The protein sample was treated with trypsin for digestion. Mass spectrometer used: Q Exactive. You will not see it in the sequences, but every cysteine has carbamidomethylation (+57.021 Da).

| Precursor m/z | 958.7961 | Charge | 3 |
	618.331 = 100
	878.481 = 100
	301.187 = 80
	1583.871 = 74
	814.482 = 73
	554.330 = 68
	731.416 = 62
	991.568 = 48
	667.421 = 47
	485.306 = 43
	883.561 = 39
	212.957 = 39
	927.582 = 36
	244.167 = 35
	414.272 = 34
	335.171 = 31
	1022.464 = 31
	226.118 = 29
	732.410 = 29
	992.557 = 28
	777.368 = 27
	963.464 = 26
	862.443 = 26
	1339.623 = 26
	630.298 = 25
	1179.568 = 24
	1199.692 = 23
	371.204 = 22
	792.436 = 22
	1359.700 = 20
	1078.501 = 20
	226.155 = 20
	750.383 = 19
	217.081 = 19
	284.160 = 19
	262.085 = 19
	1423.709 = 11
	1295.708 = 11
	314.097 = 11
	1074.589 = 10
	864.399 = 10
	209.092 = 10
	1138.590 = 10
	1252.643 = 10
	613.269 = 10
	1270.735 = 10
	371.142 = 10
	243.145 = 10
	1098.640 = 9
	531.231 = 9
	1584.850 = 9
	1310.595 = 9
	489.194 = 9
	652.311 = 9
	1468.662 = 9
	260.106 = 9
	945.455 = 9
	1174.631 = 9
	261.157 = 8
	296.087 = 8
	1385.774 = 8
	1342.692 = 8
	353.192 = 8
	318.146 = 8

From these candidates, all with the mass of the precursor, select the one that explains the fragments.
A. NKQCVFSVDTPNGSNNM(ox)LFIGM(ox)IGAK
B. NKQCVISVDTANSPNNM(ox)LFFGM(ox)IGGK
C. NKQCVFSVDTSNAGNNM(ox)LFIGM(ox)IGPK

(C)
A count of matched b and y ions gives 9 for A, 5 for B and 19 for C.

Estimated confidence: 99%
Explained peaks: {"217.081": "int. DT", "226.118": "b2-NH3+", "226.155": "y2-H2O+", "243.145": "b2+", "244.167": "y2+", "260.106": "int. CV", "262.085": "int. NM(ox)", "284.160": "y3-NH3+", "301.187": "y3+", "318.146": "int. IGM(ox)", "353.192": "b3-H2O+", "371.204": "b3+", "414.272": "y4+", "531.231": "b4+", "554.330": "y6-CH4SO+", "613.269": "b5-NH3+", "618.331": "y6+", "630.298": "b5+", "731.416": "y7+", "777.368": "b6+", "814.482": "y8-CH4SO+", "864.399": "b7+", "878.481": "y8+", "945.455": "b8-H2O+", "963.464": "b8+", "991.568": "y9+", "1078.501": "b9+", "1138.590": "y10+", "1179.568": "b10+", "1252.643": "y11+", "1359.700": "y13-CH4SO+", "1423.709": "y13+"}